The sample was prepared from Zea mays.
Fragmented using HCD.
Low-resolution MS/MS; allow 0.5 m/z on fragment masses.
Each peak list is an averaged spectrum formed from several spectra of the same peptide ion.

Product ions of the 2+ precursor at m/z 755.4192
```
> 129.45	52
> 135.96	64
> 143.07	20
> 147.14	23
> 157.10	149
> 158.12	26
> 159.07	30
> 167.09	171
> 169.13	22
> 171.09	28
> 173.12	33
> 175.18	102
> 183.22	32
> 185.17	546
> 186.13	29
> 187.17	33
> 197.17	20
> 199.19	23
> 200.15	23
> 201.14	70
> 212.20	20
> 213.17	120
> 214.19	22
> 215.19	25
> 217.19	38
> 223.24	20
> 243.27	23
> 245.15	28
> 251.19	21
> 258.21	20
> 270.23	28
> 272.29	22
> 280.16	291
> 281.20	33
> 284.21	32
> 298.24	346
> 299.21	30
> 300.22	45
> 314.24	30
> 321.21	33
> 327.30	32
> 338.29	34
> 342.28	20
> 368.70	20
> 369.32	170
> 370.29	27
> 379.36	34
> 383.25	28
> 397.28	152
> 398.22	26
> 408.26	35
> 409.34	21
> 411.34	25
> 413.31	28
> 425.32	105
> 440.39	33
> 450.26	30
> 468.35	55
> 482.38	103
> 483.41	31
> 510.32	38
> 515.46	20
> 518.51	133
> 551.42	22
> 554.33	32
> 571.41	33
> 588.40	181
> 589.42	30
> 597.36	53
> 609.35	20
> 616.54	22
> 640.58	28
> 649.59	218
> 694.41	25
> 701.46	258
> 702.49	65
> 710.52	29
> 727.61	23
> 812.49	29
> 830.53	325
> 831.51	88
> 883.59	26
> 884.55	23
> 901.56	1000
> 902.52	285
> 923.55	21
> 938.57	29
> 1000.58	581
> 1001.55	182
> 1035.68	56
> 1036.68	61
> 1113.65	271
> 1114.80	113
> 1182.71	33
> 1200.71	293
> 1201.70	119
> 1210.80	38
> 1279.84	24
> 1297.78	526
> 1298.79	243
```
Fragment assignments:
y1+ +R: 175.18
y2+ +Y: 338.29
y3+ +S: 425.32
y4+ +Y: 588.40
y5+ +L: 701.46
y6+ +E: 830.53
y7+ +A: 901.56
y8+ +V: 1000.58
y9+ +L: 1113.65
y10+ +S: 1200.71
y11+ +P: 1297.78
y11++: 649.59
b2+ +IV: 213.17
b4+ +PS: 397.28
y1-H2O+: 157.10
y2-NH3+: 321.21
y3-NH3+: 408.26
y4-NH3+: 571.41
y6-H2O+: 812.49
y7-H2O+: 883.59
y10-H2O+: 1182.71
y11-H2O+: 1279.84
b4-H2O+: 379.36
a2+: 185.17
a4+: 369.32
a5+: 482.38
b4+ isotope: 398.22
y4+ isotope: 589.42
y5+ isotope: 702.49
y6+ isotope: 831.51
y7+ isotope: 902.52
y8+ isotope: 1001.55
y9+ isotope: 1114.80
y10+ isotope: 1201.70
y11+ isotope: 1298.79
Sequence: IVPSLVAELYSYR
Certainty: 0.99
Mods: none | Molecular formula: C71H112N16O20 | Explained intensity: 70% | Protein's organism: Zea mays | Stretches of unproven order: I1-V2